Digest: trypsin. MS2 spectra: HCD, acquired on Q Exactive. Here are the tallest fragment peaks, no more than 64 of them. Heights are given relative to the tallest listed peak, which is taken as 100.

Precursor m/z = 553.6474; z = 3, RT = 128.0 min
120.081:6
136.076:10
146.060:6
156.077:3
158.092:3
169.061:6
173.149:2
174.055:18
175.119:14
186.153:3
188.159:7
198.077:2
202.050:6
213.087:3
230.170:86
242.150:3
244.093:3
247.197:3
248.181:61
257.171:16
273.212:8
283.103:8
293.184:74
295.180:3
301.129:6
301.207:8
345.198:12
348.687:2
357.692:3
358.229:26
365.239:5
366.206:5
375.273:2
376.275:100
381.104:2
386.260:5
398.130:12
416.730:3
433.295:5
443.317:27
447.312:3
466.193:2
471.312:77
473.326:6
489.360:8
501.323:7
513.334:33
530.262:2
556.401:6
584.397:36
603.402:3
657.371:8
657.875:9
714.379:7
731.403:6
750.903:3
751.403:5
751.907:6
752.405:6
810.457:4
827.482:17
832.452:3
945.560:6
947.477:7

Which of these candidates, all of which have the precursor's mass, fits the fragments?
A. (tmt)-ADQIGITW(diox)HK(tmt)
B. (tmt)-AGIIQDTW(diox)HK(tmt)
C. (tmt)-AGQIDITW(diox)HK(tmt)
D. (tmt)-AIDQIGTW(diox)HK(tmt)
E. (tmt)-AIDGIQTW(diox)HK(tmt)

B fits best. Totals of matched b and y ions: 10 for A, 13 for B, 10 for C, 10 for D and 9 for E.

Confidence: highly likely, 90%
Assignments:
y1+ 376.28
intact tag 230.17
b3+ 471.31
b4+ 584.40
y2+ 513.33
a3+ 443.32
b2+ 358.23
b6+ 827.48
y2++ 257.17
b1+ 301.21
a1+ 273.21
y5+ 947.48
y3-NH3+ 714.38
y3+ 731.40
a4+ 556.40
y3++ 366.21
b6-NH3+ 810.46
QD internal 244.09
y3-NH3++ 357.69
y4+ 832.45
y4++ 416.73
IQ internal 242.15